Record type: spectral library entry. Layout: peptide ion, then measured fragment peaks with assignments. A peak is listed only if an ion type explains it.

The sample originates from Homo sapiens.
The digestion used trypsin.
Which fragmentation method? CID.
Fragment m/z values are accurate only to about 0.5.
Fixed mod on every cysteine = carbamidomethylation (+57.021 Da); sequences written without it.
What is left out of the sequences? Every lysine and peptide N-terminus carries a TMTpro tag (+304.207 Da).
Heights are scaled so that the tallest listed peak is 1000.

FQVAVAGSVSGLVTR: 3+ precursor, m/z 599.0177
175.15 = 29 [y1]
276.16 = 136 [y2]
375.24 = 177 [y3]
375.80 = 304 [b4++]
425.24 = 378 [b5++]
460.75 = 348 [b6++]
488.35 = 120 [y4]
489.29 = 248 [b7++]
523.32 = 41 [y11++]
532.78 = 135 [b8++]
545.35 = 720 [y5]
546.31 = 144 [y5 isotope]
573.33 = 1000 [b9-H2O++]
580.39 = 41 [b2]
582.32 = 283 [b9++]
625.85 = 632 [b10++]
632.40 = 772 [y6]
633.36 = 171 [y6 isotope]
645.33 = 90 [b11-H2O++]
679.41 = 50 [b3]
710.91 = 272 [b12++]
731.49 = 99 [y7]
750.47 = 167 [b4]
751.40 = 43 [b4 isotope]
760.43 = 321 [b13++]
810.94 = 121 [b14++]
818.47 = 87 [y8]
849.49 = 75 [b5]
857.50 = 115 [y9-H2O]
858.53 = 48 [y9-H2O isotope]
875.53 = 293 [y9]
876.46 = 94 [y9 isotope]
928.55 = 62 [y10-H2O]
946.54 = 66 [y10]
947.58 = 30 [y10 isotope]
Match probability: 0.99